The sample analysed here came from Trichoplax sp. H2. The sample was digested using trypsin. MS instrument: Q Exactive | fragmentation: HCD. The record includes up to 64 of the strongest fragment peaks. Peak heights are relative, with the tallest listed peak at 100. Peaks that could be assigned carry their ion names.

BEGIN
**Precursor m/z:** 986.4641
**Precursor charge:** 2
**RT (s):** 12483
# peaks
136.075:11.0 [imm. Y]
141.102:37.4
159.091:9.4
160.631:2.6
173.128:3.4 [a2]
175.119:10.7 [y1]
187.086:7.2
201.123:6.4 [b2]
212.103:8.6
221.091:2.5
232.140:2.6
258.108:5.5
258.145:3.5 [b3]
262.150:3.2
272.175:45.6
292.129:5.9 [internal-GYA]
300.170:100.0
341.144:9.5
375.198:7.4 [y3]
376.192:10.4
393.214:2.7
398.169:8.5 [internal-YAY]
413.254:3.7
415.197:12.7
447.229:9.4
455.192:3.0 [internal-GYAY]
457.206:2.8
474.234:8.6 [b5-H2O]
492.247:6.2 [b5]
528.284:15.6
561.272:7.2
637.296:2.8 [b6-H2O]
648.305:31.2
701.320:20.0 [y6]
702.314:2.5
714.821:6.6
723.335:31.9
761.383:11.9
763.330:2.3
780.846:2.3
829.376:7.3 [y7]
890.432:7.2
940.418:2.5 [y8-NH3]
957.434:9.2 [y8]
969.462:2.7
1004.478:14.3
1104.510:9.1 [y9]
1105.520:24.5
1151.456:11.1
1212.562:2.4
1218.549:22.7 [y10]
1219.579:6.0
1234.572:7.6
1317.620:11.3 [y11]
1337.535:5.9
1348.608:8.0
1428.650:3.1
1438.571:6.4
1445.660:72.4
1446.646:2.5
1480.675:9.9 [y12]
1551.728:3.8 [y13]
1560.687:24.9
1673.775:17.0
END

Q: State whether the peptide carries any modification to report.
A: No, there is none to report.

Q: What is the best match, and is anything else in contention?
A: SLGYAYVNFQQPNDAER (99%)
Further peaks fit a co-eluting peptide: IWLDPNETNEISNANSR (2+, m/z 986.97): 262.150: y2, 300.170: b2, 376.192: y3, 413.254: b3, 447.229: y4, 528.284: b4, 561.272: y5, 648.305: y6, 890.432: y8, 969.462: b8, 1004.478: y9, 1105.520: y10, 1234.572: y11, 1348.608: y12, 1445.660: y13, 1560.687: y14, 1673.775: y15